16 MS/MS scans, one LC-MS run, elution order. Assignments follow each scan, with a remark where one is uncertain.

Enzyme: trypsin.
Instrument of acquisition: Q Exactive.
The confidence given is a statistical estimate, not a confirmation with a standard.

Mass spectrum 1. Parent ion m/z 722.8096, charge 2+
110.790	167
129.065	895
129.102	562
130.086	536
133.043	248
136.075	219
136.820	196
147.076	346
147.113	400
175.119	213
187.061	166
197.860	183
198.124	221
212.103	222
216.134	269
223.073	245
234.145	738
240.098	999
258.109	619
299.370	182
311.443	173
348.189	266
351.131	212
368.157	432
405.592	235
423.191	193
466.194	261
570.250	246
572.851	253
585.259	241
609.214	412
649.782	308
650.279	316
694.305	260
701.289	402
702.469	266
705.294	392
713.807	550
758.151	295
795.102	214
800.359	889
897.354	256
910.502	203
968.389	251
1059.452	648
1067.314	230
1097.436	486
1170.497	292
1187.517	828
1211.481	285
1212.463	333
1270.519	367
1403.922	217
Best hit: EQQC[Carbamidomethyl]VVMAENSK with a sodium ion in place of a proton (+21.982 Da) (unlocalised)
Probability correct: 0.90
Peaks accounted for:
240.098,b2-H2O+
800.359,y7+
1187.517,y10+
234.145,y2+
1059.452,y9+
258.109,b2+
129.102,y1-H2O+
713.807,prec-H2O++
130.086,y1-NH3+
1097.436,b9+
368.157,b3-H2O+
701.289,y6+
147.113,y1+
650.279,y11-NH3++ 13C
649.782,y11-NH3++
1170.497,y10-NH3+
1211.481,b10+
216.134,y2-H2O+
348.189,y3+
133.043,immonium C(cam)
570.250,y5+
585.259,y10-H2O++

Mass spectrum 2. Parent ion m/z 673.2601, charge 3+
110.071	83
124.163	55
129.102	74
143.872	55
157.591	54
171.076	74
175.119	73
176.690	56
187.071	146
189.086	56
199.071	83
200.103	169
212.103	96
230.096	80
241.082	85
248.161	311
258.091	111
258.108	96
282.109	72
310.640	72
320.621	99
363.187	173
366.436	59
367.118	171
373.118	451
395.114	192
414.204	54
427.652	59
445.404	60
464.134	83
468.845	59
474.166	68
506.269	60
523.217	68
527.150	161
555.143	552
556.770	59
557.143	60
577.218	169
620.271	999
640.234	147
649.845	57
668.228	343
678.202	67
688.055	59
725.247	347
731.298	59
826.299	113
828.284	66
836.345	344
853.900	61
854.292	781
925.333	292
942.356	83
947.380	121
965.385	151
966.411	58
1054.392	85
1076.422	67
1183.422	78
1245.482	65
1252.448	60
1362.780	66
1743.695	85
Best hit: C[Pyro-carbamidomethyl]GGHC[Carbamidomethyl]IGEAQESEPC[Carbamidomethyl]DTK
Probability correct: 0.70
Peaks accounted for:
620.271,y5+
854.292,b8+
555.143,b5+
373.118,PC[Carbamidomethyl]D internal
725.247,b7+
836.345,y7+
668.228,b6+
248.161,y2+
925.333,b9+
395.114,b4+
363.187,y3+
367.118,a4+
200.103,AQ internal
527.150,a5+
965.385,y8+
640.234,a6+
187.071,GE internal
947.380,y8-H2O+
826.299,a8+
258.091,PC[Carbamidomethyl] internal
258.108,QE internal
1743.695,y15-NH3+
110.071,immonium H
230.096,PC[Carbamidomethyl]-CO internal
129.102,y1-H2O+
310.640,y5++
523.217,y4+
474.166,SEPC[Carbamidomethyl] internal
1076.422,y9-NH3+
1252.448,b12-NH3+
427.652,b8++
731.298,y6-H2O+

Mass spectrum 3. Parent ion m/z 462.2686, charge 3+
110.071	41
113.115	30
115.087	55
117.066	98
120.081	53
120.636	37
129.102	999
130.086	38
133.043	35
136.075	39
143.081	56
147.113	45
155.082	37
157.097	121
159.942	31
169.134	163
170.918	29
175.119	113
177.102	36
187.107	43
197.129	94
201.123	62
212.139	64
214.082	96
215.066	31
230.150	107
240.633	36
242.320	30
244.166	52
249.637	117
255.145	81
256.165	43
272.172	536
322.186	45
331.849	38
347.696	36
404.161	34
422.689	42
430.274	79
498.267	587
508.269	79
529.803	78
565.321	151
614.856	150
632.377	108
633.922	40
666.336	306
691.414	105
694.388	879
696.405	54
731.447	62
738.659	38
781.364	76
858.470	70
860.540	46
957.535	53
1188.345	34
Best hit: unknown

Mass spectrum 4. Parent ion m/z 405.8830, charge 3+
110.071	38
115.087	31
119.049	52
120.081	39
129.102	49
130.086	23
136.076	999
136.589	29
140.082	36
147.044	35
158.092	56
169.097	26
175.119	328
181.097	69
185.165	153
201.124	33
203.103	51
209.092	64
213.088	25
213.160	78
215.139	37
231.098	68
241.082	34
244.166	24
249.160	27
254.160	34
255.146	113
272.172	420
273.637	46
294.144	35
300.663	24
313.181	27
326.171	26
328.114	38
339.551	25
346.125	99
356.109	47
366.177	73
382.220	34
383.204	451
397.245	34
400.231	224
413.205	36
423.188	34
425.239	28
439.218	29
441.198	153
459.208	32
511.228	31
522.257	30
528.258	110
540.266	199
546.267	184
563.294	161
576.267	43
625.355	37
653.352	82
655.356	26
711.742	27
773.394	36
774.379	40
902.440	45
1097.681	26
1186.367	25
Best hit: VLTE[Dehydrated]DIYQPR
Probability correct: 0.45
Not ruled out: VLTED[Dehydrated]IYQPR [0.25]; VLT[Dehydrated]EDIYQPR [0.15]
The doubt is over which residue is modified.
Peaks accounted for (top candidate):
136.076,immonium Y
383.204,y3-NH3+
272.172,y2+
175.119,y1+
400.231,y3+
540.266,b5+
546.267,y4-NH3+
563.294,y4+
441.198,LTE[Dehydrated]D internal
185.165,a2+
255.146,y2-NH3+
653.352,b6+
213.160,b2+
158.092,y1-NH3+
273.637,y4-NH3++
902.440,y7+
774.379,y6-NH3+
328.114,TE[Dehydrated]D internal
215.139,LT internal
625.355,a6+
773.394,y6-H2O+
397.245,a4+
254.160,y2-H2O+
382.220,y3-H2O+
522.257,b5-H2O+
136.589,y2++
425.239,b4+
326.171,LTE[Dehydrated] internal
213.088,TE[Dehydrated] internal

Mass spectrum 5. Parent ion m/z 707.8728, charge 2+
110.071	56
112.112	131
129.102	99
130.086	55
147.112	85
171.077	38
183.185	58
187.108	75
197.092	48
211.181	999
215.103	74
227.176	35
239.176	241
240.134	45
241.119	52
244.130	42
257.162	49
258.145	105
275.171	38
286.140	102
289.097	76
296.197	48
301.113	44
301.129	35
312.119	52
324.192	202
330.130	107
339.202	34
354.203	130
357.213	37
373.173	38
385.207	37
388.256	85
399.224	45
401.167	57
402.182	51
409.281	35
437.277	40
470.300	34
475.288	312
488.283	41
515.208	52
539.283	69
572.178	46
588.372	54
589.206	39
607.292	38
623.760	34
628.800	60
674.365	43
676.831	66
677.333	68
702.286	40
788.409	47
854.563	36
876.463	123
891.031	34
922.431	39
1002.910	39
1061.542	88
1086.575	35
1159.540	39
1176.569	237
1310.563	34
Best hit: [Delta:H(2)C(2)]-LVDGQC[Carbamidomethyl]QISLQK
Probability correct: 0.85
Calculated mass: 1413.7286 Da
Peaks accounted for:
211.181,a2+
475.288,y4+
239.176,b2+
1176.569,y10+
112.112,a1+
354.203,b3+
876.463,y7+
258.145,y2-NH3+
129.102,y1-H2O+
1061.542,y9+
388.256,y3+
147.112,y1+
289.097,QC[Carbamidomethyl] internal
187.108,VD-CO internal
215.103,VD internal
539.283,b5+
130.086,y1-NH3+
588.372,y5+
402.182,C[Carbamidomethyl]QI internal
257.162,y2-H2O+
301.113,DGQ internal
1159.540,y10-NH3+
275.171,y2+

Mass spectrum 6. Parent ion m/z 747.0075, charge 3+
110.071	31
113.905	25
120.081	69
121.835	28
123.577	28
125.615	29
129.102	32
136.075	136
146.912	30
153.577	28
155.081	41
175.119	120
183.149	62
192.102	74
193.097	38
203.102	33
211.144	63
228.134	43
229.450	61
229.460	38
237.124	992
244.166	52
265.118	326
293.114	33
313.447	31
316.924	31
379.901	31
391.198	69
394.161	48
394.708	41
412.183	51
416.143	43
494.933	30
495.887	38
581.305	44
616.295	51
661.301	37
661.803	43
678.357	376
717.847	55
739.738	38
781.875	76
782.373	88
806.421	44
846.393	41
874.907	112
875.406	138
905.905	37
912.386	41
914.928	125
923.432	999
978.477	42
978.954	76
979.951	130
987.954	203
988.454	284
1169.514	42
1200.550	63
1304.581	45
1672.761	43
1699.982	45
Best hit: no peptide assigned

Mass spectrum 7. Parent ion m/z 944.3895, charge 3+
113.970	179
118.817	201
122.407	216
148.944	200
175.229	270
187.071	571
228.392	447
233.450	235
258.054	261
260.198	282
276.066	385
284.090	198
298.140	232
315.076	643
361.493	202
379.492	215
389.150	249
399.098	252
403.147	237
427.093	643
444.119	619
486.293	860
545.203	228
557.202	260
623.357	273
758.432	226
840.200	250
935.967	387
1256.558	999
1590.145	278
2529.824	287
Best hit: C[Carbamidomethyl]N[Ammonia-loss]GELDC[Carbamidomethyl]ITGEDEVGC[Carbamidomethyl]EETGHPEIK
Probability correct: 0.40
Peaks accounted for:
1256.558,y11+
486.293,y4+
315.076,b3+
427.093,b4-NH3+
444.119,b4+
187.071,GE internal
276.066,DC[Carbamidomethyl] internal
260.198,y2+
623.357,y5+
258.054,b2+
557.202,b5+
389.150,LDC[Carbamidomethyl] internal
403.147,TGED internal
284.090,N[Ammonia-loss]GE internal

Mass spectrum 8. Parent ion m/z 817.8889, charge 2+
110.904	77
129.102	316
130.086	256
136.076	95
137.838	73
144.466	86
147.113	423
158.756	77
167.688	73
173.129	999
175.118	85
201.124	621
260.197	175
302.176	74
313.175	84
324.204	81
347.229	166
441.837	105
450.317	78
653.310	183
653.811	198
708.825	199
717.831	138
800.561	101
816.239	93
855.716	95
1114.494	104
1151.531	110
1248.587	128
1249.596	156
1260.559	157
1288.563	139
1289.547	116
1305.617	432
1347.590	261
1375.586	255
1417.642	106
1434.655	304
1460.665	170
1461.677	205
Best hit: unidentified

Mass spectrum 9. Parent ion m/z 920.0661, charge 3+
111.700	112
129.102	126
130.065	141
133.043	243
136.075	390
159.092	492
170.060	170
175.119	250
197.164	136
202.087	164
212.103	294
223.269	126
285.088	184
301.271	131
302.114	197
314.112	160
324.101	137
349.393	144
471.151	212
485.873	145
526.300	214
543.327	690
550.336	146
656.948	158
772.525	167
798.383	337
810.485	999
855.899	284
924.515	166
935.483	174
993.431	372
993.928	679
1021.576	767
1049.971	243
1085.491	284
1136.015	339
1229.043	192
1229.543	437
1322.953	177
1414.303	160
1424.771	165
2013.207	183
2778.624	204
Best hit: WDGETAIC[Carbamidomethyl]DDGATYC[Carbamidomethyl]PNPGIPLGTR with a sodium ion in place of a proton (+21.982 Da) (unlocalised)
Probability correct: 0.40
Peaks accounted for:
810.485,y8+
1021.576,y10+
543.327,y5+
993.928,y18++ 13C
159.092,immonium W
1229.543,y23++ 13C
136.075,immonium Y
993.431,y18++
1136.015,y21++
212.103,PN internal
855.899,y16++
1085.491,y20++
175.119,y1+
1049.971,y19++
133.043,immonium C(cam)
526.300,y5-NH3+
302.114,b2+
1229.043,y23++
324.101,YC[Carbamidomethyl] internal

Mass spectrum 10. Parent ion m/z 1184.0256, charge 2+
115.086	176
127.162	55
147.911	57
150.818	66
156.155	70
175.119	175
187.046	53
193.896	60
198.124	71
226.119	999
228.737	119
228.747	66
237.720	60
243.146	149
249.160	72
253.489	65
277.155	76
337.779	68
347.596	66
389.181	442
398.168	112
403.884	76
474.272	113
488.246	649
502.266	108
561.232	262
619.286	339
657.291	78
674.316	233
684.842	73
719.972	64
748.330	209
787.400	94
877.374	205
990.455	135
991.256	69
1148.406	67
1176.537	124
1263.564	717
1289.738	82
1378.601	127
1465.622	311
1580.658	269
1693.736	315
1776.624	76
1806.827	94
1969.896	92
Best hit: GDPQYLLDSN[Deamidated]SWIEEMPSER
Probability correct: 0.99
Calculated mass: 2366.0373 Da
Peaks accounted for:
226.119,PQ internal
1263.564,y10+
488.246,y4+
389.181,PQY internal
619.286,y5+
1693.736,y14+
1465.622,y12+
1580.658,y13+
561.232,b5+
674.316,b6+
748.330,y6+
877.374,y7+
175.119,y1+
990.455,y8+
1378.601,y11+
1176.537,y9+
398.168,b4+
502.266,PQYL internal
787.400,b7+
1806.827,y15+
1969.896,y16+
657.291,b6-NH3+
277.155,YL internal
249.160,YL-CO internal
198.124,PQ-CO internal

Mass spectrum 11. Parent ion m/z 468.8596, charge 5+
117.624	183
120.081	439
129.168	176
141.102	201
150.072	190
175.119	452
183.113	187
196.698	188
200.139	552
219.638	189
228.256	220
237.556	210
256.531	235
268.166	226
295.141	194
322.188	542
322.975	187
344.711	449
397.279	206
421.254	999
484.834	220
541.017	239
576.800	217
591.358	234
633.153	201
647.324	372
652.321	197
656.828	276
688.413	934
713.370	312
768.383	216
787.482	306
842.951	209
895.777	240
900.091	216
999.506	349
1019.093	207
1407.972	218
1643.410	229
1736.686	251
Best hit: ITHYHLSFPTNIQVPAVVFR as its M+1 isotope
Probability correct: 0.80
Not ruled out: ITHYHLSFPTN[Deamidated]IQVPAVVFR [0.05]
Deamidation and a 13C precursor both add about 1 Da.
Peaks accounted for (top candidate):
421.254,y3+
688.413,y6+
322.188,y2+
175.119,y1+
344.711,y6++
120.081,immonium F
647.324,b11-H2O++
999.506,b8+
787.482,y7+
591.358,y5+
268.166,VPA internal
768.383,b13-NH3++
652.321,b5+

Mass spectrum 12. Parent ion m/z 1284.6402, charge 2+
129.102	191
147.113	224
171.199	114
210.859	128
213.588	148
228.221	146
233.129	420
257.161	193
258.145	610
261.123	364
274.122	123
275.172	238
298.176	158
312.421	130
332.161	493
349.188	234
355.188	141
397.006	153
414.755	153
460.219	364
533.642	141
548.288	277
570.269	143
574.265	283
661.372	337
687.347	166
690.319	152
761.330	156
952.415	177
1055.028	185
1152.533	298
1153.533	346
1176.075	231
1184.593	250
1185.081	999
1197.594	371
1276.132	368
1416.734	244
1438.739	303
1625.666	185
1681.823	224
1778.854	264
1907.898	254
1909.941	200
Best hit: SLPYAQNIQDQLSGLQELC[Carbamidomethyl]LQK with a sodium ion in place of a proton (+21.982 Da) (unlocalised)
Probability correct: 0.40
Peaks accounted for:
258.145,y2-NH3+
332.161,PYA internal
1276.132,prec-NH3++
460.219,PYAQ internal
1153.533,b10+ 13C
661.372,y5+
1152.533,b10+
574.265,PYAQN internal
548.288,y4+
1778.854,b16+
1907.898,b17+
1184.593,y20++
275.172,y2+
1176.075,y20-NH3++
147.113,y1+
1681.823,y14+
257.161,y2-H2O+
129.102,y1-H2O+
687.347,PYAQNI internal
298.176,b3+

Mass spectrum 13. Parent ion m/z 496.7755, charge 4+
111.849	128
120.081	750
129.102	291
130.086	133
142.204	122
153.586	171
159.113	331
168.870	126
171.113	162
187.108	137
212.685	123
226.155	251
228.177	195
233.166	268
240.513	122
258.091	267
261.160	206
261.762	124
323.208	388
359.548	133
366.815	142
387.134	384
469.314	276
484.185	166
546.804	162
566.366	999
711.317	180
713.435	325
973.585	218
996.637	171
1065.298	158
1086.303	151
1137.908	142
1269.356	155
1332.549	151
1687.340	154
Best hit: C[Carbamidomethyl]PEPLGGLSVFIFPPKPK as its M+1 isotope
Probability correct: 0.90
Calculated mass: 1982.0699 Da
Peaks accounted for:
566.366,y5+
120.081,immonium F
323.208,PPK internal
387.134,b3+
159.113,SV-CO internal
713.435,y6+
129.102,y1-H2O+
469.314,y4+
233.166,FI-CO internal
258.091,b2+
226.155,y2-H2O+
973.585,y8+
261.160,FI internal
711.317,b7+
484.185,b4+
171.113,LG internal
187.108,SV internal
130.086,y1-NH3+

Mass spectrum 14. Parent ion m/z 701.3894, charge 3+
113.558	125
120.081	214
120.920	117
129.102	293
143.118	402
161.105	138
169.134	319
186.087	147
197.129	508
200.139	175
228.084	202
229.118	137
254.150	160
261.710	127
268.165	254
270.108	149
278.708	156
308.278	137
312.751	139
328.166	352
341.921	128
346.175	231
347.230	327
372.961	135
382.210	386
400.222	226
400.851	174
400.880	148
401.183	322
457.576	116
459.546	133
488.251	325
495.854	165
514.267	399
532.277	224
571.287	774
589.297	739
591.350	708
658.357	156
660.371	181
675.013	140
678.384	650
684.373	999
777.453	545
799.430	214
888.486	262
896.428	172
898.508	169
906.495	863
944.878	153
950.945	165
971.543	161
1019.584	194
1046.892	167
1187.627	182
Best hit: [Carbamidomethyl]-IPGYTIPVANIEVSPFTVK
Probability correct: 0.70
Peaks accounted for:
684.373,b6-H2O+
906.495,y8+
571.287,b5-H2O+
589.297,b5+
591.350,y5+
678.384,y6+
777.453,y7+
197.129,PV internal
143.118,a1+
382.210,PVAN internal
328.166,PFT-H2O internal
347.230,y3+
488.251,b4+
169.134,PV-CO internal
129.102,y1-H2O+
888.486,y8-H2O+
268.165,b2+
346.175,PFT internal
532.277,PGYTI internal
799.430,b7+
120.081,immonium F
1019.584,y9+
1187.627,y11-NH3+
660.371,y6-H2O+
898.508,b8+
186.087,AN internal
229.118,EV internal

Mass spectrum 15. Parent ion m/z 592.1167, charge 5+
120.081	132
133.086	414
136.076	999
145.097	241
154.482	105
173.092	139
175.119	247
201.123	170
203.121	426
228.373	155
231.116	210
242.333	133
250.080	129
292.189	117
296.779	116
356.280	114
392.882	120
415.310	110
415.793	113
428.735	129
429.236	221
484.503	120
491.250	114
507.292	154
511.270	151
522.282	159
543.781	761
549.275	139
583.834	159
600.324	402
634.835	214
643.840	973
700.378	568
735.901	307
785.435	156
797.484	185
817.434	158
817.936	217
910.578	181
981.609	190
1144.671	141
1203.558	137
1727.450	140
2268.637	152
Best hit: ATSGLLGAHASAITAYALSLTEAPEDLRR as its M+1 isotope
Probability correct: 0.90
Calculated mass: 2954.5461 Da
Peaks accounted for:
136.076,immonium Y
643.840,y11++
543.781,y9++
700.378,y12++
735.901,y13++
175.119,y1+
145.097,a2+
429.236,y7++ 13C
817.936,y14++ 13C
634.835,y11-H2O++
201.123,LS internal
817.434,y14++
785.435,y6+
173.092,b2+
428.735,y7++

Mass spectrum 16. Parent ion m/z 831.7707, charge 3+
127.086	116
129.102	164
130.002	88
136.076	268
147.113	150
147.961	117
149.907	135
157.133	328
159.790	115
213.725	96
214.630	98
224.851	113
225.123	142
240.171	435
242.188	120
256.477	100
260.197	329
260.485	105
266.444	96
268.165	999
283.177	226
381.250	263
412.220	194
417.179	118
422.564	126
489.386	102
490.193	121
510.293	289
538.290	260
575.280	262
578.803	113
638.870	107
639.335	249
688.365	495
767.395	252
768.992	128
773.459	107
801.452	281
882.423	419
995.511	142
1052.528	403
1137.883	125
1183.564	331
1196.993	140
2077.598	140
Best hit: [Delta:H(2)C(2)]-LQLEPGKEYLIMGLDGATYDLK
Probability correct: 0.90
Calculated mass: 2492.2873 Da
Peaks accounted for:
268.165,b2+
688.365,PGKEYL internal
240.171,a2+
882.423,y8+
1052.528,y10+
1183.564,y11+
260.197,y2+
510.293,b4+
136.076,immonium Y
381.250,b3+
575.280,PGKEY internal
538.290,y4+
767.395,y7+
639.335,y5+
283.177,PGK internal
412.220,EPGK internal
129.102,y1-H2O+
147.113,y1+
995.511,y9+
242.188,y2-H2O+
417.179,MGLD internal